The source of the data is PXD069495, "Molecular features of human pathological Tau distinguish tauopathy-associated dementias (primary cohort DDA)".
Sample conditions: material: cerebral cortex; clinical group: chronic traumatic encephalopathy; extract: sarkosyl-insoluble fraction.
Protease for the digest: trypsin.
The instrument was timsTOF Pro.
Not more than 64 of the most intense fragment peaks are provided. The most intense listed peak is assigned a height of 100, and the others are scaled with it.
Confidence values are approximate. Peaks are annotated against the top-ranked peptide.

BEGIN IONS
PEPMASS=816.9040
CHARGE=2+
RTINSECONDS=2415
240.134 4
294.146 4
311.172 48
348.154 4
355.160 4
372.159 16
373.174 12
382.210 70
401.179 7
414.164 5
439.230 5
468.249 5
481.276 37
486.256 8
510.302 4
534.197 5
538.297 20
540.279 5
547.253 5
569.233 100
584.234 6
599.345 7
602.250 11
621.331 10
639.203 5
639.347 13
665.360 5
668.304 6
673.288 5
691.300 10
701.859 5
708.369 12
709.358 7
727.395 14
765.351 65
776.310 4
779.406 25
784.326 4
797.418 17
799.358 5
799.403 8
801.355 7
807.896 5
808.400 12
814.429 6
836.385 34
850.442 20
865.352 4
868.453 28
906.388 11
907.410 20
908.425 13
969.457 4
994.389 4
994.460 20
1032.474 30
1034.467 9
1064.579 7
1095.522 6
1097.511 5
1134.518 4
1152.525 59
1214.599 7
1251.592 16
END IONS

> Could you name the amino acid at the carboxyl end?
Glutamine [Q].

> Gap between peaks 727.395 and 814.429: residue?
A gap of 87.034 fits serine (S), residue mass 87.032.

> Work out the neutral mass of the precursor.
1631.793 Da, found by subtracting 1.00728 from the m/z and multiplying the difference by 2.

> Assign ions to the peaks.
ion	m/z
y4	348.154
y6	547.253
y8	691.300
y10	906.388
y11	1034.467
b4	373.174
b5	486.256
b6	599.345
b7	727.395
b8	814.429
b12	1214.599
y5-H2O	401.179
y8-H2O	673.288
y9-H2O	801.355
b4-H2O	355.160
b5-H2O	468.249
b8-NH3	797.418
p-H2O++	807.896

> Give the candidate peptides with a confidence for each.
1. TAAELLQSQGSQAGGSQ	0.99